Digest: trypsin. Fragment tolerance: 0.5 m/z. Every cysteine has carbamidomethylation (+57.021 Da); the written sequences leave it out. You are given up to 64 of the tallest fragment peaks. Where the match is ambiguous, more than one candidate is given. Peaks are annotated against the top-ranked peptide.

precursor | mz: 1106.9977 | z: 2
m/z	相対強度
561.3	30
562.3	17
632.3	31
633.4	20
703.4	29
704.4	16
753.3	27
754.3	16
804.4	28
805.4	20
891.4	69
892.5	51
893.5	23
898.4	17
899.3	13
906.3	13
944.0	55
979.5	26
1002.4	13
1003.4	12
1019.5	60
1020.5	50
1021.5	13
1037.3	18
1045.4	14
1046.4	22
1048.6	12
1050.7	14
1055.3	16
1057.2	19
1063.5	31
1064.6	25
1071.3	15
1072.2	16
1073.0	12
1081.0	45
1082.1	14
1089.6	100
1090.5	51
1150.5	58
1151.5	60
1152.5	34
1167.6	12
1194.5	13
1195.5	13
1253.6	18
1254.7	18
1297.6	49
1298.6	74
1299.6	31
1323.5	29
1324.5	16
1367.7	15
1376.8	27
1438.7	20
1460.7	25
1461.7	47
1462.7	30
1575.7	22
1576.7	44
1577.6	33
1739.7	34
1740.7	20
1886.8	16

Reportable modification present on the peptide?
The answer is no.

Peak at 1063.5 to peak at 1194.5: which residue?
The gap comes to 131.0. The residue that fits is methionine (M), residue mass 131.0.

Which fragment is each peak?
ion	m/z
y5	561.3
y6 +A	632.3
y7 +A	703.4
y8 +T	804.4
y9 +S	891.4
y10 +Q	1019.5
y11 +M	1150.5
y12 +F	1297.6
y13 +Y	1460.7
y14 +D	1575.7
b6	753.3
b8 +YF	1063.5
b9 +M	1194.5
b15	1739.7
b7-H2O	898.4
b8-H2O	1045.4
b8-NH3	1046.4
y7 iso1	704.4
b6 iso1	754.3
y9 iso1	892.5
b7-H2O iso1	899.3
b8 iso1	1064.6
b15 iso1	1740.7

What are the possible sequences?
1. TPEFYDYFMQSTAASELGR (confidence 0.99)

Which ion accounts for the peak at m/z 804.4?
That peak, m/z 804.4, is y8: the last 8 residues (TAASELGR), charge 1+.

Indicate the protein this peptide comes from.
Phosphoenolpyruvate carboxylase 1 (Ppc1, P81831), residues 733 to 751; number of other genes with the same peptide: 1.

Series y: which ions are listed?
y5, y6, y7, y8, y9, y10, y11, y12, y13 and y14.

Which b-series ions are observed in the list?
b6, b8, b9 and b15.